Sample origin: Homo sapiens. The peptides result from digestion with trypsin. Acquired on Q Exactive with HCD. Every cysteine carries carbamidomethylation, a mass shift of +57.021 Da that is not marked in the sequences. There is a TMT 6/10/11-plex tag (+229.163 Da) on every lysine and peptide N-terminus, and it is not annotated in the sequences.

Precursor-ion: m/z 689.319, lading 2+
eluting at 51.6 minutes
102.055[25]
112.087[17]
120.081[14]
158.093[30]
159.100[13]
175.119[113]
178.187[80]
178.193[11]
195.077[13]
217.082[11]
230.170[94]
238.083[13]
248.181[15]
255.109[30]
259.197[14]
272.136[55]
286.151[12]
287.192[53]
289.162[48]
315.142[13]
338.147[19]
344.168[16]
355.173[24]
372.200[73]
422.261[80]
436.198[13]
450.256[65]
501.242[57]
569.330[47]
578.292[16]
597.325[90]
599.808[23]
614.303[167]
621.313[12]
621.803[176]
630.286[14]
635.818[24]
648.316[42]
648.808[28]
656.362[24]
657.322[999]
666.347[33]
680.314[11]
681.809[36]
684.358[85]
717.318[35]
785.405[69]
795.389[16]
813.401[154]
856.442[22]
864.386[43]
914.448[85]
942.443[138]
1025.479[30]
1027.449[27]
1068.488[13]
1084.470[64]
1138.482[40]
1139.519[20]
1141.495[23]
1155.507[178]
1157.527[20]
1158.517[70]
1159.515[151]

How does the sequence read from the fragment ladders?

The neutral mass is 1376.623 Da for the 2+ precursor at m/z 689.319.

y series read C-terminus first; origin at water plus a proton (19.018):
y1 175.119: +156.101 = R
y2 289.162: +114.043 = N
y3 436.198: +147.036 = M(+15.99)
Delta mass, final y ion to intact peptide (MH+): 941.43 = an open gap

The b ions, taken from the N-terminus, build up from a proton (1.007):
b1 287.192: +286.185 = G with the terminal +229.16
b2 450.256: +163.064 = Y
b3 597.325: +147.069 = F
b4 684.358: +87.033 = S
b5 813.401: +129.043 = E
b6 942.443: +129.042 = E
What remains between the final b ion and the whole peptide (MH+, less water)? 417.18 = an open gap

It matches GYFSEEM(+15.99)NR, which is 1376.623 Da by calculation.

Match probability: 99%
Fragment ions: 102.055 imm(E) | 112.087 imm(R-NH3) | 120.081 imm(F) | 158.093 y1-NH3 | 175.119 y1 | 230.170 whole tag | 259.197 a1 | 272.136 y2-NH3 | 287.192 b1 | 289.162 y2 | 372.200 y3-CH4SO | 422.261 a2 | 436.198 y3 | 450.256 b2 | 501.242 y4-CH4SO | 569.330 a3 | 597.325 b3 | 630.286 y5-CH4SO | 656.362 a4 | 657.322 p-CH4SO(2+) | 666.347 b4-H2O | 680.314 p-H2O(2+) | 684.358 b4 | 717.318 y6-CH4SO | 785.405 a5 | 795.389 b5-H2O | 813.401 b5 | 864.386 y7-CH4SO | 914.448 a6 | 942.443 b6 | 1025.479 b7-CH4SO | 1027.449 y8-CH4SO | 1139.519 b8-CH4SO